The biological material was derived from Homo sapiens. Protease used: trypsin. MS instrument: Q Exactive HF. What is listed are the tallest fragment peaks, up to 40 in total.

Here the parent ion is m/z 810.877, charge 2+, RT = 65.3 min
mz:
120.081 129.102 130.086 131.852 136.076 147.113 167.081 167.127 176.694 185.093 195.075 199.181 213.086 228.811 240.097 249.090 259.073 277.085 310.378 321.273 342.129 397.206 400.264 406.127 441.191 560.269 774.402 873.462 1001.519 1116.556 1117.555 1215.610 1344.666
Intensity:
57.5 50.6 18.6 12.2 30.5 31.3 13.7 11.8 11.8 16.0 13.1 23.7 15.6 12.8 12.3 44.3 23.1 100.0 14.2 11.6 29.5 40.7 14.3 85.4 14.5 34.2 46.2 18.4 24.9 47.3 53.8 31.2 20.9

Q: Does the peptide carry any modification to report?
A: Yes, oxidation on M1.

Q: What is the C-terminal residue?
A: K, that is, lysine.

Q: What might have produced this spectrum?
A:
- M[Oxidation]EEVDQVTLYSYK (0.99)

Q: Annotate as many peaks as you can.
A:
147.113  y1 +K
397.206  y3 +SY
560.269  y4 +Y
774.402  y6 +TL
873.462  y7 +V
1001.519  y8 +Q
1116.556  y9 +D
1215.610  y10 +V
1344.666  y11 +E
277.085  b2 +M[Oxidation]E
406.127  b3 +E
129.102  y1-H2O
130.086  y1-NH3
213.086  b2-CH4SO
259.073  b2-H2O
342.129  b3-CH4SO
249.090  a2
136.076  Imm-Y
1117.555  y9 iso1